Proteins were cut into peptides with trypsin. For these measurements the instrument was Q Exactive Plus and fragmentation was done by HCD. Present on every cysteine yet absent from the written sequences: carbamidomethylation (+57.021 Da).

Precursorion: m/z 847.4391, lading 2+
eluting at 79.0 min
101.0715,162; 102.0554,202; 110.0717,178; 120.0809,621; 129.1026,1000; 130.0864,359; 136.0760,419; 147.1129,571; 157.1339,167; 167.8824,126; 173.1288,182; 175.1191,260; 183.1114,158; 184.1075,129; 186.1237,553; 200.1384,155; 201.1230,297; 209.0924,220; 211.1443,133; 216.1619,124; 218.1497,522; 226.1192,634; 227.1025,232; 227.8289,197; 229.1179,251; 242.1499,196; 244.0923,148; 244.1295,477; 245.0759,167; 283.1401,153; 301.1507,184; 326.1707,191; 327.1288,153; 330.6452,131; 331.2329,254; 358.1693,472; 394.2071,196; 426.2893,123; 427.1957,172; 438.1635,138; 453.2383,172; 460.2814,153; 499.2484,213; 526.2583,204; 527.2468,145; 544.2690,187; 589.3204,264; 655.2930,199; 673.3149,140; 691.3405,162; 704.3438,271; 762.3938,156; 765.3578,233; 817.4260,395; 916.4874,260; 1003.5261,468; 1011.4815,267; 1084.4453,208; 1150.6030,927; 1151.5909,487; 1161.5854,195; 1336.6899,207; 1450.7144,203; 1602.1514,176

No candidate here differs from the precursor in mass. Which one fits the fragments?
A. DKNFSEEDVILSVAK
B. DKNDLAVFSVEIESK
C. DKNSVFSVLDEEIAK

The answer is C. Ion matches (b and y): 6 for A, 5 for B and 16 for C.

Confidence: 0.99
Marked peaks: y1 (147.1129), y2 (218.1497), y3 (331.2329), y4 (460.2814), y5 (589.3204), y6 (704.3438), y7 (817.4260), y8 (916.4874), y9 (1003.5261), y10 (1150.6030), y12 (1336.6899), y13 (1450.7144), b2 (244.1295), b3 (358.1693), b5 (544.2690), b6 (691.3405), y1-H2O (129.1026), y1-NH3 (130.0864), y2-H2O (200.1384), y2-NH3 (201.1230), b2-H2O (226.1192), b2-NH3 (227.1025), b4-H2O (427.1957), b5-H2O (526.2583), b5-NH3 (527.2468), b12-H2O^2 (673.3149), internal LD (229.1179), internal DE (245.0759), internal NSV-H2O (283.1401), internal NSV (301.1507), immonium E (102.0554), immonium F (120.0809)